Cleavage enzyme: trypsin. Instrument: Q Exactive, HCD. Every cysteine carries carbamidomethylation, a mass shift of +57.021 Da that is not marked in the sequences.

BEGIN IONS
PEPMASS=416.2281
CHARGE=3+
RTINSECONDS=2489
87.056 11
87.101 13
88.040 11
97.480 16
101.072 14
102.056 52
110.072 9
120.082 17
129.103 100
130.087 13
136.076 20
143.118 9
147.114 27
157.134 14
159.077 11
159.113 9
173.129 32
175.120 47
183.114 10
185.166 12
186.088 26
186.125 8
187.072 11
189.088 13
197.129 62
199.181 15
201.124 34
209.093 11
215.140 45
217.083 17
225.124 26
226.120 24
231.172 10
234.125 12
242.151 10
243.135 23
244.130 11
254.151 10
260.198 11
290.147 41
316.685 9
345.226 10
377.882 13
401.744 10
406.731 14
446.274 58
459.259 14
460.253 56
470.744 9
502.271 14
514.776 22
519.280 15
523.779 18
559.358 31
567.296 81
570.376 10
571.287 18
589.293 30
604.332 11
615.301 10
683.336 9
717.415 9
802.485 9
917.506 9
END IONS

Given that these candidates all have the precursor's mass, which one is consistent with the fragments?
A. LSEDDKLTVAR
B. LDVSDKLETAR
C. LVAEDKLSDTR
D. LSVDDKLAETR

A
b and y ion matches: 11 for A, 4 for B, 2 for C and 5 for D.

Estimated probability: 99%
Peak labels:
* 88.040 = D immonium
* 102.056 = E immonium
* 173.129 = a2
* 175.120 = y1
* 183.114 = b2-H2O
* 201.124 = b2
* 345.226 = y3
* 401.744 = y7²⁺
* 446.274 = y4
* 459.259 = y8²⁺
* 514.776 = y9-H2O²⁺
* 523.779 = y9²⁺
* 559.358 = y5
* 567.296 = y10²⁺
* 802.485 = y7
* 917.506 = y8